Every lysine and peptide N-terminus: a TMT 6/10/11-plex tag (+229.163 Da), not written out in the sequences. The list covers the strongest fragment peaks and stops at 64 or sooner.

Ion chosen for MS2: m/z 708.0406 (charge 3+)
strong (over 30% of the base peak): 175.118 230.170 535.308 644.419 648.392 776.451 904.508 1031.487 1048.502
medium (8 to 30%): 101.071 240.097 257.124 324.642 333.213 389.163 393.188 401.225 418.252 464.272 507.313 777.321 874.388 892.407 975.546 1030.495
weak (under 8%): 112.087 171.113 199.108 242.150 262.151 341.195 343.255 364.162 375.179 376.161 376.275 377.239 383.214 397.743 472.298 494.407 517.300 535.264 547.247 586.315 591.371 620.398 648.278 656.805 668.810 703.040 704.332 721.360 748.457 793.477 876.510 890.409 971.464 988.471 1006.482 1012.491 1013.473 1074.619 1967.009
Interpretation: FSALQQAVPTESTDSRR
Reliability: 0.99
Molecular formula: C87[13C]4H149N26[15N]O31; Mass error: -0.8 ppm; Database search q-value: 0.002; Measured neutral mass: 2121.100 Da
What each peak is: [(101.071, "immonium Q"), (112.087, "immonium R-NH3"), (171.113, "AV internal"), (175.118, "y1"), (199.108, "PT internal"), (230.170, "cleaved tag"), (242.150, "LQ internal"), (257.124, "QQ internal"), (377.239, "b1"), (401.225, "y3-NH3"), (418.252, "y3"), (464.272, "b2"), (507.313, "a3"), (517.300, "b3-H2O"), (535.308, "b3"), (620.398, "a4"), (648.392, "b4"), (704.332, "y6-NH3"), (721.360, "y6"), (748.457, "a5"), (776.451, "b5"), (876.510, "a6"), (904.508, "b6"), (975.546, "b7"), (1030.495, "y9-H2O"), (1048.502, "y9"), (1074.619, "b8")]

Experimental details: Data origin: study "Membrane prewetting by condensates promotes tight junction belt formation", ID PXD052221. Sample source (organism): Canis lupus familiaris. The sample: strain: MDCK-II. Protein cleavage by trypsin. Mass spectrometer used: Orbitrap Fusion Lumos.